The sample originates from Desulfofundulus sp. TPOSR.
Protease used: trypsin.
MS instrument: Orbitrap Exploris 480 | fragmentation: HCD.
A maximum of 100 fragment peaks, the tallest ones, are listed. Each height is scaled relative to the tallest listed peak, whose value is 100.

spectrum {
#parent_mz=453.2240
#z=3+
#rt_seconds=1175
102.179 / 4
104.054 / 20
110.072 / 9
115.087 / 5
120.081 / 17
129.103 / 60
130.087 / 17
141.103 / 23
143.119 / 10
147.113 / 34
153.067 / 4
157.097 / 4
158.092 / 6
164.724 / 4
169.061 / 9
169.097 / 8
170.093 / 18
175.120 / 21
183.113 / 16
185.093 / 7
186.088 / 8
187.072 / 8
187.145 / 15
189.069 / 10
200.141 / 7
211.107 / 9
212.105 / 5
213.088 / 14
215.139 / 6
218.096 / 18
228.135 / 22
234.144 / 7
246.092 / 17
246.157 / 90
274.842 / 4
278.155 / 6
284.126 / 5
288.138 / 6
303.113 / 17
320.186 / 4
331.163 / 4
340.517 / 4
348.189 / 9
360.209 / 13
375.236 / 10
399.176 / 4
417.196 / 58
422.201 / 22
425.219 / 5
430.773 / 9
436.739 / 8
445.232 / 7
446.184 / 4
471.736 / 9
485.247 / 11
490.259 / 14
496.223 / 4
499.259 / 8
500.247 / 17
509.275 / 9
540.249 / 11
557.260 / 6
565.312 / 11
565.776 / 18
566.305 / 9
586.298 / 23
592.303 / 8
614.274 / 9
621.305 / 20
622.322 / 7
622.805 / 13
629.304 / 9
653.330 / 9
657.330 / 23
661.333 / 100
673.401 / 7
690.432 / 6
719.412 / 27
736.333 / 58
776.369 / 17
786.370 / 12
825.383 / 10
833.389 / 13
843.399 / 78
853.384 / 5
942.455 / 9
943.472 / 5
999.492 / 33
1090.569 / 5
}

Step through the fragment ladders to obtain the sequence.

The uncharged mass of the precursor at m/z 453.2240 (3+) is 1356.650 Da.

y series, reading in from the C-terminus, initial value water plus a proton (19.018):
y1 147.113: +128.095 = K
y2 234.144: +87.031 = S
y3 348.189: +114.045 = N
y4 485.247: +137.058 = H
y5 586.298: +101.051 = T
y6 657.330: +71.032 = A
y7 786.370: +129.040 = E
y8 843.399: +57.029 = G
y9 942.455: +99.056 = V
y10 999.492: +57.037 = G
Between the last y ion and the whole peptide (MH+): 358.17 = a gap of unknown composition

What the steps support is (358.17 Da)GVGEATHNSK; they leave the rest open.

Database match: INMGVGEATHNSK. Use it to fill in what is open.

INM accounts for the 358.17 gap (calc. 358.167).
Calculated mass 1356.646 Da; observed 1356.650 Da.

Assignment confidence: near certain
Fragment annotation:
- imm. M, 104.054
- imm. H, 110.072
- y1-H2O, 129.103
- y1-NH3, 130.087
- y1, 147.113
- a2, 200.141
- b2-NH3, 211.107
- b2, 228.135
- y2, 234.144
- internal MGV, 288.138
- internal NMG, 303.113
- y3-NH3, 331.163
- y3, 348.189
- b4-NH3, 399.176
- y8 2+, 422.201
- y9 2+, 471.736
- y4, 485.247
- y10 2+, 500.247
- y11-NH3 2+, 557.260
- y11 2+, 565.776
- y5, 586.298
- y12-NH3 2+, 614.274
- y6, 657.330
- y7, 786.370
- y8-H2O, 825.383
- y8, 843.399
- y9, 942.455
- y10, 999.492